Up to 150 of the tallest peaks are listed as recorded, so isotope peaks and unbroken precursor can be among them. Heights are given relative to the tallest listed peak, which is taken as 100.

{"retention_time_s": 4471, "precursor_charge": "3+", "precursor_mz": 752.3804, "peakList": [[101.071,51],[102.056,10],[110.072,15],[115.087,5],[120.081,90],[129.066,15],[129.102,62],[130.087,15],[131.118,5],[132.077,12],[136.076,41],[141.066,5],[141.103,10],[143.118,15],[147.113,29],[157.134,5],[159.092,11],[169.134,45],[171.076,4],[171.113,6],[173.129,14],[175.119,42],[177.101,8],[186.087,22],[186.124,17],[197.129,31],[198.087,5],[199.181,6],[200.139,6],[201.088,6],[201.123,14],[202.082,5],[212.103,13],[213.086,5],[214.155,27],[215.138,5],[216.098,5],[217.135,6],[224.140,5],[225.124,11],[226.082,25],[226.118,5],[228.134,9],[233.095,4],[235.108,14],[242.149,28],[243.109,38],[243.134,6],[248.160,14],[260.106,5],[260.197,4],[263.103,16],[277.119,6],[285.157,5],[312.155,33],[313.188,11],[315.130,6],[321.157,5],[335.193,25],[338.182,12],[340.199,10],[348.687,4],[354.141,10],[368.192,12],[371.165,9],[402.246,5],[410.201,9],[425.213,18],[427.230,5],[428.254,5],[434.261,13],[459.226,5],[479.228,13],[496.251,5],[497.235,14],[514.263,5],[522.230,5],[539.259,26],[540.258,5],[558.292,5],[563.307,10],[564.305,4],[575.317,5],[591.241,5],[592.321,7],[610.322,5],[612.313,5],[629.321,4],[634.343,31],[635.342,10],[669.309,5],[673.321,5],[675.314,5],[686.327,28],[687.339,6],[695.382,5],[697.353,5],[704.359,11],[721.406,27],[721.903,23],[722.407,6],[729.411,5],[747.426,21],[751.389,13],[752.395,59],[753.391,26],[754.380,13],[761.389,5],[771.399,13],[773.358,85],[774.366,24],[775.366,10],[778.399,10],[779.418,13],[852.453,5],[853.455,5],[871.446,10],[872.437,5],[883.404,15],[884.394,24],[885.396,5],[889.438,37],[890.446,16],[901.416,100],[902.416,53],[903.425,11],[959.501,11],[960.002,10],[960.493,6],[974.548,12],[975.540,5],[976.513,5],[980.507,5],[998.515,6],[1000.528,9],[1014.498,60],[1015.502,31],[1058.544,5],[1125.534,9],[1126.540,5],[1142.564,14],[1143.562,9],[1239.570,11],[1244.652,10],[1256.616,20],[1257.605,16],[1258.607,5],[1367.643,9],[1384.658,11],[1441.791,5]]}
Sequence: QLANSLSGVQNQLQSFNSYR isolated at M+1 [90%]
Elemental formula: C96H152N30O33; Monoisotopic mass: 2253.1138 Da; Protein match: Spectrin beta chain, non-erythrocytic 2 (SPTBN2, O15020); Residues: 332-351; Taxon: Homo sapiens; Neutral mass: 2254.119 Da (M+1 peak); Stretches of unproven order: Q1-L2, L6-G8
What each peak is:
901.416 y7+
120.081 F immonium
773.358 y6+
1014.498 y8+
902.416 y7+ M+1
101.071 a1+
175.119 y1+
136.076 Y immonium
243.109 int. QN
1015.502 y8+ M+1
242.149 b2+
686.327 y5+
214.155 a2+
539.259 y4+
884.394 y7-NH3+
774.366 y6+ M+1
186.087 int. AN
1256.616 y10+
425.213 y3+
883.404 y7-H2O+
1142.564 y9+
497.235 b5-NH3+
173.129 int. SL-CO
235.108 int. SF
201.123 int. SL
754.380 b8-NH3+
771.399 b8+
338.182 y2+
1384.658 y11+
225.124 b2-NH3+
1239.570 y10-NH3+
313.188 b3+
903.425 y7+ M+2
775.366 y6+ M+2
1143.562 y9+ M+1
228.134 int. VQ
1125.534 y9-NH3+
1367.643 y11-NH3+
371.165 int. QNQ
410.201 b4-NH3+
200.139 int. VQ-CO
998.515 b10+
610.322 b6-NH3+
522.230 y4-NH3+
198.087 int. QS-H2O
427.230 b4+
540.258 y4+ M+1
216.098 int. QS
853.455 b9-H2O+ M+1
980.507 b10-H2O+
496.251 b5-H2O+
224.140 b2-H2O+
885.396 y7-NH3+ M+1
852.453 b9-H2O+
1126.540 y9-NH3+ M+1
285.157 int. GVQ
202.082 int. NS
697.353 b7-NH3+
669.309 y5-NH3+
514.263 b5+
321.157 y2-NH3+

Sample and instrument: Taxonomy: Homo sapiens. Sample details: material: liver tissue; method: LC-MS/MS, Q Exactive HF. The peptides come from proteins digested with trypsin. Fragmentation by HCD.